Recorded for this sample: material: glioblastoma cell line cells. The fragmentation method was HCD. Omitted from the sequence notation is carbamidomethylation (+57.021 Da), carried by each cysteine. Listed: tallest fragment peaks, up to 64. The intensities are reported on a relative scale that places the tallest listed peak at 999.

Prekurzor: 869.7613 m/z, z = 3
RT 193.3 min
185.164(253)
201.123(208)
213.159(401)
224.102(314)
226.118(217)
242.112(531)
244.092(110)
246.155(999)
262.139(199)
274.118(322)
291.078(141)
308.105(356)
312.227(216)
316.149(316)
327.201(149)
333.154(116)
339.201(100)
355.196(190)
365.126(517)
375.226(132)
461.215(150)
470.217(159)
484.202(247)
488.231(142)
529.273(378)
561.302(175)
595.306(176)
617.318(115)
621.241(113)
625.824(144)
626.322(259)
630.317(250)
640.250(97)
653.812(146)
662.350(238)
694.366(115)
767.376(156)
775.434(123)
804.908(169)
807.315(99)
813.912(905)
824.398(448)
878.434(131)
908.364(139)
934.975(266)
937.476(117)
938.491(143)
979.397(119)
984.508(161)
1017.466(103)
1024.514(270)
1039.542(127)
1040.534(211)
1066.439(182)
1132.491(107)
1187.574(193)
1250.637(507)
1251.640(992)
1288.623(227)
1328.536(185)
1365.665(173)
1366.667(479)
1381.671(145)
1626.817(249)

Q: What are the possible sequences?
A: FCGFQVLEPQLTYSIGHTPADAR - 99%

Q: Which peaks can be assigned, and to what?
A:
- 246.155: y2
- 813.912: y15^2
- 365.126: b3
- 824.398: y8
- 529.273: y5
- 308.105: b2
- 1024.514: y10
- 934.975: y17^2
- 630.317: y6
- 1626.817: y15
- 1288.623: y12
- 1187.574: y11
- 804.908: y15-H2O^2
- 984.508: y18^2
- 767.376: y7
- 878.434: y16^2
- 1039.542: y19-H2O^2
- 937.476: y9
- 333.154: internal GFQ
- 339.201: internal PQL
- 640.250: b5

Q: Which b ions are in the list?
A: b2, b3 and b5.

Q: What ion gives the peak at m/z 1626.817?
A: The ion at m/z 1626.817 is y15, corresponding to the last 15 residues (PQLTYSIGHTPADAR), charge 1+.

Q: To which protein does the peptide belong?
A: NAD(P)H dehydrogenase [quinone] 1 (NQO1, P15559), residues 179 to 201.